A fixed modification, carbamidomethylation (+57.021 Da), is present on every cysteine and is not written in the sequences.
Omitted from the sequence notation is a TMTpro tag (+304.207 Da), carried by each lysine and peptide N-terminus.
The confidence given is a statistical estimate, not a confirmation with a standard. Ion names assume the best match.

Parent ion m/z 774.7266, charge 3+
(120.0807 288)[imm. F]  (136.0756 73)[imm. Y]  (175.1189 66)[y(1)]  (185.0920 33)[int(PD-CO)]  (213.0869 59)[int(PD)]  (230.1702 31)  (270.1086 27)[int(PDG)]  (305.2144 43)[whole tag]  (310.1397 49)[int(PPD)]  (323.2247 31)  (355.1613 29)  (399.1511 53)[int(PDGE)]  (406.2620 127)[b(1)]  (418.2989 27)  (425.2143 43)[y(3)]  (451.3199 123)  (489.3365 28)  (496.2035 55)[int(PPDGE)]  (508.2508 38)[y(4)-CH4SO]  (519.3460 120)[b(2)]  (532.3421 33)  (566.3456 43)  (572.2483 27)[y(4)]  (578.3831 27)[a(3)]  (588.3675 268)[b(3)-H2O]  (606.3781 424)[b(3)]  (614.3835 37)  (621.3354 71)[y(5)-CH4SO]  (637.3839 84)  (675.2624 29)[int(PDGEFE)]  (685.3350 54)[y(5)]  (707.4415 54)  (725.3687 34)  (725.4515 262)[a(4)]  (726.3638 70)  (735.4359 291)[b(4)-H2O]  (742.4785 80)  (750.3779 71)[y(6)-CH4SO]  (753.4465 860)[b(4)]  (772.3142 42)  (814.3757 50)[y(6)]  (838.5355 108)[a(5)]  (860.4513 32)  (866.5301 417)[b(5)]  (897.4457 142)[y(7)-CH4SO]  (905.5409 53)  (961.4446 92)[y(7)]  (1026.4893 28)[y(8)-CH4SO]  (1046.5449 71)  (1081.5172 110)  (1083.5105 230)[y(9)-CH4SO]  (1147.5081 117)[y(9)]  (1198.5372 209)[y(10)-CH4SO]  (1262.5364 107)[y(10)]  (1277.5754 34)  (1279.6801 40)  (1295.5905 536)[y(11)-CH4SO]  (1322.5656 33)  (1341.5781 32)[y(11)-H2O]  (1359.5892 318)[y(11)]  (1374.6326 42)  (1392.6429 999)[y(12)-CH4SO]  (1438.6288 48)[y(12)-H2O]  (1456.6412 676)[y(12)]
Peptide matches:
1. TISFIPPDGEFELM(+15.99)SYR | 99%
Calculated monoisotopic mass: 2321.1574 Da | Precursor mass error: +0.2 ppm | Share of listed intensity explained: 87% | Bonds covered: 14 of 16 | Protein: AP-1 complex subunit mu-1 (Ap1m1, Q32Q06) | Precursor neutral mass: 2321.158 Da | Order taken from the database: G9-E10, S15-Y16

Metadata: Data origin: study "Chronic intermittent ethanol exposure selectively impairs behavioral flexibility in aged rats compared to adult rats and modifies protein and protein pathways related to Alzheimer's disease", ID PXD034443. The sample under study is from Rattus norvegicus. Digestion: trypsin. Measured on Q Exactive HF.